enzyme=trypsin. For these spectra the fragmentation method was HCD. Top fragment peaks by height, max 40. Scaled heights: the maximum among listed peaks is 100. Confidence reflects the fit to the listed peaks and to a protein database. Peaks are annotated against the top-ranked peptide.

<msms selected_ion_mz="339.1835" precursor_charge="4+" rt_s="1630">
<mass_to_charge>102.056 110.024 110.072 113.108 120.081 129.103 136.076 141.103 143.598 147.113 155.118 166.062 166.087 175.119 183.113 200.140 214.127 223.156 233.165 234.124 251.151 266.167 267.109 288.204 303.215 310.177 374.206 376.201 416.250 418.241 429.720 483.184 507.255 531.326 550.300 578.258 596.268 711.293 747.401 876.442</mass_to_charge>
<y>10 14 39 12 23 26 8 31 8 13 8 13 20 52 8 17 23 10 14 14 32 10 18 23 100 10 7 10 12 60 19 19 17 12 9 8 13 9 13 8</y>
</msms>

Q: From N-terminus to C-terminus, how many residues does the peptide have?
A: 11 residues long.

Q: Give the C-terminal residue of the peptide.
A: Arginine, R.

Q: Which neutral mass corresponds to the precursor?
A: Multiplying (m/z − 1.00728) by 4 gives a neutral mass of 1352.705 Da.

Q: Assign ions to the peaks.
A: 175.119 (y1+), 303.215 (y2+), 418.241 (y3+), 531.326 (y4+), 266.167 (y4++), 747.401 (y6+), 374.206 (y6++), 876.442 (y7+), 507.255 (y8++), 376.201 (y9+++), 143.598 (y2-NH3++), 429.720 (y7-H2O++), 200.140 (a2+), 223.156 (internal-LH-CO), 251.151 (internal-LH), 267.109 (internal-HE), 483.184 (internal-HESE), 102.056 (immonium E), 110.072 (immonium H)

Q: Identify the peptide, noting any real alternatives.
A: NILHESEIDKR
Certainty: confident, 99%